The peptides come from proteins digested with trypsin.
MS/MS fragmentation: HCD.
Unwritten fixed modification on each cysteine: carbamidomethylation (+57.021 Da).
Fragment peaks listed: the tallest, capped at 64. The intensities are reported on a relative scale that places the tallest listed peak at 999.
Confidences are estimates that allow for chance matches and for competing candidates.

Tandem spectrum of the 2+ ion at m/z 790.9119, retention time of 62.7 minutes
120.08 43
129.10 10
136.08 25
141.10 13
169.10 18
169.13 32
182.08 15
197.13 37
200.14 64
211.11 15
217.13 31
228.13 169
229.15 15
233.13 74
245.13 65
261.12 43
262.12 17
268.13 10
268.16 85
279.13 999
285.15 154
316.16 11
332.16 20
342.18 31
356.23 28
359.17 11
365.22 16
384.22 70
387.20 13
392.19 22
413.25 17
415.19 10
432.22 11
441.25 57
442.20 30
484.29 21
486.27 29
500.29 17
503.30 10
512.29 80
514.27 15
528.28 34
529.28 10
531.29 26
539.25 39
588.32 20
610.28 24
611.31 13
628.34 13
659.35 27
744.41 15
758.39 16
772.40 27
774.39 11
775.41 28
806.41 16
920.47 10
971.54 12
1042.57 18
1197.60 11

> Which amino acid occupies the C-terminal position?
Tyrosine (Y)

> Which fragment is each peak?
y1 182.08
y2 279.13
y3 442.20
y4 539.25
y5 610.28
y7 806.41
y10 1197.60
b2 228.13
b3 285.15
b4 384.22
b5 531.29
b6 628.34
b7 775.41
b9 971.54
b10 1042.57
y2-18 261.12
b2-17 211.11
b3-17 268.13
b5-17 514.27
b6-17 611.31
b7-17 758.39
a2 200.14
a4 356.23
a5 503.30
int(AP-28) 141.10
int(AP) 169.10
int(PV-28) 169.13
int(PV) 197.13
int(FP-28) 217.13
int(FP) 245.13
int(PVA) 268.16
int(APY) 332.16
int(PFP) 342.18
int(PVAP) 365.22
int(FPF) 392.19
int(PFPV) 441.25
int(PFPVA) 512.29
int(PVAPY) 528.28
immonium F 120.08
immonium Y 136.08

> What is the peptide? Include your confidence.
NLGVFPFPVAPYPY (prob. 99%)